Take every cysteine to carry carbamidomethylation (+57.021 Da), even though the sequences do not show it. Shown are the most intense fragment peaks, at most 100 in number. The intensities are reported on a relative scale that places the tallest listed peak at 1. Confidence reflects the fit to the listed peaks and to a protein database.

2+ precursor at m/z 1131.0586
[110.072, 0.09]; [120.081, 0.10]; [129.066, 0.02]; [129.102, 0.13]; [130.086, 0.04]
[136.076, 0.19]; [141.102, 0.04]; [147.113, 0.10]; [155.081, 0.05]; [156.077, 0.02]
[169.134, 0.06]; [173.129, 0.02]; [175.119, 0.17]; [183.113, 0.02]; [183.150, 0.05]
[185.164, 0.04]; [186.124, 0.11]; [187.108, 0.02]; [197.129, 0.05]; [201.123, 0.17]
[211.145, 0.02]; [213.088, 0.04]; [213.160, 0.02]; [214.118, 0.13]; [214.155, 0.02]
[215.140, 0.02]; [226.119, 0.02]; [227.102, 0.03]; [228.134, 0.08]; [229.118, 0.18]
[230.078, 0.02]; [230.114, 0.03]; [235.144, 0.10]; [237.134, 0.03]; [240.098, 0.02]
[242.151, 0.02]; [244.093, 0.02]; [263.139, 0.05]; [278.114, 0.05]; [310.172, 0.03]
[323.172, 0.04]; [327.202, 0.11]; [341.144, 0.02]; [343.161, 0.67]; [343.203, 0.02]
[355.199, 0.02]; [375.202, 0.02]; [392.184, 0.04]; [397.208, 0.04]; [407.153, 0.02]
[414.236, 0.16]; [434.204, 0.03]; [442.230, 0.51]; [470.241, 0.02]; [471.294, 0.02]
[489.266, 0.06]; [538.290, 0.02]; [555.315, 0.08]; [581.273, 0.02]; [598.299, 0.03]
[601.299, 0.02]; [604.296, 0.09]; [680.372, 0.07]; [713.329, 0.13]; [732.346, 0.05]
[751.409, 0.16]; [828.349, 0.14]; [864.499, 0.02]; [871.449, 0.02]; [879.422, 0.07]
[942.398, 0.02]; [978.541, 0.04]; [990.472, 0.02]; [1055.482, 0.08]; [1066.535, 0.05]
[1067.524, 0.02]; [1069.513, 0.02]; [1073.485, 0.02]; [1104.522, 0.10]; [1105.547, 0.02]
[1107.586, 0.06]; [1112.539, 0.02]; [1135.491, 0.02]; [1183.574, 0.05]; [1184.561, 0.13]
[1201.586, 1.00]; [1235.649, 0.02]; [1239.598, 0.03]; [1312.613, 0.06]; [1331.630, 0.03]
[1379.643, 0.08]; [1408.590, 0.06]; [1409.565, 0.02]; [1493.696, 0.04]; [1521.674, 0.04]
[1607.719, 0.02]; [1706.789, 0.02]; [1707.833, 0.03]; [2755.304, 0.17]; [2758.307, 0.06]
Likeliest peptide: DLNVIVNYEPPQFQDDNLK
Posterior probability: 0.99
Modified residues: none; Molecular formula: C101H153N25O34; Theoretical neutral mass: 2260.1012 Da; Precursor mass error: +0.6 ppm; Matched intensity: 68%; Bond coverage: 13 of 18; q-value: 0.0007; Measured neutral mass: 2260.103 Da; Order taken from the database: D1-L2, Y8-E9, P11-Q12, D16-L18
Fragment matches:
147.113 → y1
489.266 → y4
604.296 → y5
732.346 → y6
879.422 → y7
1104.522 → y9
1201.586 → y10
601.299 → y10 2+
1493.696 → y12
1607.719 → y13
1706.789 → y14
229.118 → b2
343.161 → b3
442.230 → b4
555.315 → b5
129.102 → y1-H2O
130.086 → y1-NH3
1183.574 → y10-H2O
1184.561 → y10-NH3
1312.613 → y11-H2O
538.290 → b5-NH3
751.409 → b7-NH3
201.123 → a2
414.236 → a4
185.164 → int VI-CO
186.124 → int NV-CO
213.160 → int VI
214.118 → int NV
226.119 → int PQ
227.102 → int EP
228.134 → int LN
230.078 → int DN
244.093 → int QD
278.114 → int NY
323.172 → int PPQ
327.202 → int LNV
470.241 → int PPQF
598.299 → int PPQFQ
713.329 → int PPQFQD
120.081 → F immonium
136.076 → Y immonium

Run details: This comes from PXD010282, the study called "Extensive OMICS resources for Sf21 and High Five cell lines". The study covers Spodoptera frugiperda and Trichoplusia ni. Conditions of this sample: strain: Sf21; material: cells; extract: tryptic peptides, high pH reversed-phase prefractionated; method: MaxQuant Andromeda peak list, HCD FTMS. Cleavage enzyme: trypsin. The software merged each recognised isotope cluster into one peak at charge 1.